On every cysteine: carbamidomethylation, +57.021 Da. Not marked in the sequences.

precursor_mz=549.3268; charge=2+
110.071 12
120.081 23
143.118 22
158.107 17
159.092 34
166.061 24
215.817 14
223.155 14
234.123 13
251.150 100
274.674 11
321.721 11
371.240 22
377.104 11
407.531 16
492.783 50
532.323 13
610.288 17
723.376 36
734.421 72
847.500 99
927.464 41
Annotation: 734.42 = y6+, 847.50 = y7+ +L, 492.78 = y8++ +H, 251.15 = b2+ +LH, 223.16 = a2+, 110.07 = immonium H, 120.08 = immonium F
Call: LHLGFIQ(deam)IR
Estimated confidence: medium
Close rivals: nothing close
Neutral mass: 1096.639 Da

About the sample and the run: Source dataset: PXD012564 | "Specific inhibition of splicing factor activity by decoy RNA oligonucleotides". The sample was prepared from Homo sapiens. Sample conditions: strain: HEK293; material: nuclear extract; extract: biotinylated RNA oligonucleotide pull-down. Proteolysis: trypsin. The instrument in this experiment was Q Exactive. These are deconvoluted peaks, so an ion of higher charge, the precursor included, can appear at its 1+ m/z.